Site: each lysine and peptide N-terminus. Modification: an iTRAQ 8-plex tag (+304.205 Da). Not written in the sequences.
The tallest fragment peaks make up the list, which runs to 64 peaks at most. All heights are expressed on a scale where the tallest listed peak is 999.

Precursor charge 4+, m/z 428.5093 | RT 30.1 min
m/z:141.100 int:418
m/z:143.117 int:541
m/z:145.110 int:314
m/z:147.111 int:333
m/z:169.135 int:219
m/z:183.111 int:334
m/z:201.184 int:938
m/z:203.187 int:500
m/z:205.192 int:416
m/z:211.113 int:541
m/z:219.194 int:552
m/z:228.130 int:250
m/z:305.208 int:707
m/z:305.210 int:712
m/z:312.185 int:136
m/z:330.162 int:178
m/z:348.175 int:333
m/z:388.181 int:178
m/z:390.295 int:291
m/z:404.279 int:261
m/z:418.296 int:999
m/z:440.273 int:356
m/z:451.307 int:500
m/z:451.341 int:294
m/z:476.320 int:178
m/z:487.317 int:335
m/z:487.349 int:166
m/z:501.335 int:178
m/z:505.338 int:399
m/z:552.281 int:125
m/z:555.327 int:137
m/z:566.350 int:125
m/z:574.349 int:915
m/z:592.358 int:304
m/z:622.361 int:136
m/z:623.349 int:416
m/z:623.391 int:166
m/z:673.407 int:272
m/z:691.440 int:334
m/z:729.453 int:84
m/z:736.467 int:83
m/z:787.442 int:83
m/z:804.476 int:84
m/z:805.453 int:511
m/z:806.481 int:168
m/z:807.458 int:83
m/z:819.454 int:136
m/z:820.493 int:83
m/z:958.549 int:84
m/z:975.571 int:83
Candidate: ISSVNLGLGDK (prob. 99%)
Modified residues: only the fixed ones; Formula: C61[13C]14H131N19[15N]2O23; Bonds covered: 9 of 10; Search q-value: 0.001; Protein match: Membrane protein (TEU_06830, A0A097QUD2); Position in protein: 33-43; Order not shown by the fragments: L6-G7
Peak annotations: internal-GLG (228.130) | cleaved tag (305.210) | y3^2+ (312.185) | internal-SSVN (388.181) | a1 (390.295) | b1 (418.296) | y1 (451.307) | b2-18 (487.317) | b2 (505.338) | y2 (566.350) | b3-18 (574.349) | b3 (592.358) | y3 (623.349) | b4-18 (673.407) | b4 (691.440) | y4 (736.467) | b5-18 (787.442) | b5 (805.453) | b7-17 (958.549) | b7 (975.571)

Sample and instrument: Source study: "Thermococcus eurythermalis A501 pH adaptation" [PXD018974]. Sample organism: Thermococcus eurythermalis. Recorded for this sample: strain: A501; material: cells; medium: Thermococcales rich medium; time: mid-exponential phase; mixed conditions: pH 4, pH 7 (control), pH 9; genome: CP008887-CP008888. The proteins had been digested by trypsin. Mass spectrometer: TripleTOF 5600.